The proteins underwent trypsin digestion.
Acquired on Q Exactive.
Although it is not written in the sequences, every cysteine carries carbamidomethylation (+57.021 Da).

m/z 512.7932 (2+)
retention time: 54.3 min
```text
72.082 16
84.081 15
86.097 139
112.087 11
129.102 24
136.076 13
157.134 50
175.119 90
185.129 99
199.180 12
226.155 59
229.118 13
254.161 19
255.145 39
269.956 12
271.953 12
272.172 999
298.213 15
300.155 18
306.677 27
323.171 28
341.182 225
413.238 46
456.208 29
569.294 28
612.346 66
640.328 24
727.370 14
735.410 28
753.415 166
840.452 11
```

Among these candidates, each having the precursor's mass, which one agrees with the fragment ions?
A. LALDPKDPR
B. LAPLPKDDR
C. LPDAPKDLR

Answer: A
b and y ions that find a matching peak: 10 for A, 3 for B and 1 for C.

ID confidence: 99%
Explained peaks:
ion	m/z
immonium K-17	84.081
immonium L/I	86.097
immonium R-17	112.087
a2	157.134
y1	175.119
b2	185.129
internal PK	226.155
internal LD	229.118
y2-18	254.161
y2-17	255.145
y2	272.172
b3	298.213
internal ALD	300.155
y5^2	306.677
internal DPK	341.182
b4	413.238
internal DPKD	456.208
y5	612.346
y6	727.370
b7-18	735.410
b7	753.415
y7	840.452